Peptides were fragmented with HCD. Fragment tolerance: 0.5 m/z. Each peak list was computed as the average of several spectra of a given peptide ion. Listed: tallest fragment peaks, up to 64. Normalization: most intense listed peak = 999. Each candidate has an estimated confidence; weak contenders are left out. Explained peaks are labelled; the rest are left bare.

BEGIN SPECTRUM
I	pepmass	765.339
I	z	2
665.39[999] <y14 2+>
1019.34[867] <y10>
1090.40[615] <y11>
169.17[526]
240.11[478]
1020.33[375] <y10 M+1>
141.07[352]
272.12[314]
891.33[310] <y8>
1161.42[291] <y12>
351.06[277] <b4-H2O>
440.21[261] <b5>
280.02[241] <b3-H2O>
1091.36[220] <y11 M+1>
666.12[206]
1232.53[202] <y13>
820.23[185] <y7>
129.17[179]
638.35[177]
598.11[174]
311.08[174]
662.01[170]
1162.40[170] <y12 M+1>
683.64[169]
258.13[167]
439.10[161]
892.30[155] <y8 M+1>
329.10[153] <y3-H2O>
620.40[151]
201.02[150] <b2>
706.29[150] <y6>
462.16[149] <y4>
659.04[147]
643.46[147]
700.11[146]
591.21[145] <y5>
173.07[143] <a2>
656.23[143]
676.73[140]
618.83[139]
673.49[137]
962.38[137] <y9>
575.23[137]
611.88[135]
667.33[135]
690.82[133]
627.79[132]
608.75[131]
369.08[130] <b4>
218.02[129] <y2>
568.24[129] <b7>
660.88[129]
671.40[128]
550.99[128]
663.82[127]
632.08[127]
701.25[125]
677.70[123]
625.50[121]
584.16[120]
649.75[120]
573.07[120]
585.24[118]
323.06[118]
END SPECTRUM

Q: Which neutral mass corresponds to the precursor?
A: With 1.00728 as the proton mass, (m/z − 1.00728) × 2 = 1528.663 Da.

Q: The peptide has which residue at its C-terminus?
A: Residue: lysine (K).

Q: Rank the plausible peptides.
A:
1. EAPAAAGAANDEDEAK: very strong, 99%